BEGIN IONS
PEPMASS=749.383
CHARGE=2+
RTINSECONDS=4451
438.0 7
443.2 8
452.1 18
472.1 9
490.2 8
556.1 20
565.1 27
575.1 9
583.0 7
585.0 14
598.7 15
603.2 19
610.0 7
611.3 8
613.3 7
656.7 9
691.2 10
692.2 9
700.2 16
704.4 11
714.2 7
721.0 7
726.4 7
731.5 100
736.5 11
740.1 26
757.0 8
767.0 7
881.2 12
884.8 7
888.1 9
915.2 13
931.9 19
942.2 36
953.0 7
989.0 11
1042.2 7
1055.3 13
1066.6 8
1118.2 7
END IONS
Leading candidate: ALEELGQFTFSQK
P(correct): 0.99
Chemical formula: C68H104N16O22
Intensity explained: 19%
Bond coverage: 5 of 12
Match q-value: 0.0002
Residues whose order the peaks leave open: A1-E4, T9-K13
Assignments:
| m/z | ion |
|---|---|
| 556.1 | b5 |
| 610.0 | y5 |
| 613.3 | b6 |
| 757.0 | y6 |
| 888.1 | b8 |
| 942.2 | y8 |
| 1055.3 | y9 |
| 1118.2 | b10-H2O |

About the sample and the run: The proteins were cleaved with trypsin. Measured on Orbitrap Fusion Lumos (CID). Fragment tolerance: 0.5 m/z.